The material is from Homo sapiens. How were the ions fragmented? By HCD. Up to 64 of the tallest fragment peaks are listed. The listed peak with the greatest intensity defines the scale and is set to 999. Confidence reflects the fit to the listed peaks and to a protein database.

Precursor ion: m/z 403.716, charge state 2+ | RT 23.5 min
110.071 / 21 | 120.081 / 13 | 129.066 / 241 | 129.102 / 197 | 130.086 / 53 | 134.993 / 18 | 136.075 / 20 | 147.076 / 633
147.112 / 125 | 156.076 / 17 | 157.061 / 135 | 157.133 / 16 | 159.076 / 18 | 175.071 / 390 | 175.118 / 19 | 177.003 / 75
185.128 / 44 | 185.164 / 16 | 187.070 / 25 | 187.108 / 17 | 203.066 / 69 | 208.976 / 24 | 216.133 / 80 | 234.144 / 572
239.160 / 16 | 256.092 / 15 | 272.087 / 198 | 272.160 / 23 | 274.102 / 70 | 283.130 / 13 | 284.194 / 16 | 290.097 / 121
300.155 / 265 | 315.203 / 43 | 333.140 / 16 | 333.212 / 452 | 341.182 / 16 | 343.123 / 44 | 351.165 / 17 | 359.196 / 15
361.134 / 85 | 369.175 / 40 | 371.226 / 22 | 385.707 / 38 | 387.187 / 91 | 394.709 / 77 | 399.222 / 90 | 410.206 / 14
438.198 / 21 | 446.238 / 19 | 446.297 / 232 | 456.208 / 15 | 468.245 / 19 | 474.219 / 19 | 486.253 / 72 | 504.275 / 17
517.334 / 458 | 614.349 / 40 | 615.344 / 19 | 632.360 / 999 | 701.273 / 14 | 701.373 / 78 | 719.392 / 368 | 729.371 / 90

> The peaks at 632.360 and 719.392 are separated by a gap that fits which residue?
A difference of 87.032 is observed; it matches serine (S), residue mass 87.032.

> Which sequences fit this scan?
SSDAIVSK
P(correct): 99%

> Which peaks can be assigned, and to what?
147.11 y1+ +K; 234.14 y2+ +S; 333.21 y3+ +V; 446.30 y4+ +I; 517.33 y5+ +A; 632.36 y6+ +D; 719.39 y7+ +S; 175.07 b2+ +SS; 290.10 b3+ +D; 361.13 b4+ +A; 474.22 b5+ +I; 129.10 y1-H2O+; 130.09 y1-NH3+; 216.13 y2-H2O+; 315.20 y3-H2O+; 614.35 y6-H2O+; 157.06 b2-H2O+; 272.09 b3-H2O+; 343.12 b4-H2O+; 456.21 b5-H2O+; 147.08 a2+; 333.14 a4+; 394.71 precursor-H2O++; 157.13 int. AI-CO; 159.08 int. DA-CO; 185.13 int. AI; 187.07 int. DA; 187.11 int. VS; 203.07 int. SD; 256.09 int. SDA-H2O; 274.10 int. SDA; 284.19 int. AIV; 300.16 int. DAI; 371.23 int. AIVS; 387.19 int. SDAI; 399.22 int. DAIV

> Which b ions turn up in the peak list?
b2, b3, b4 and b5.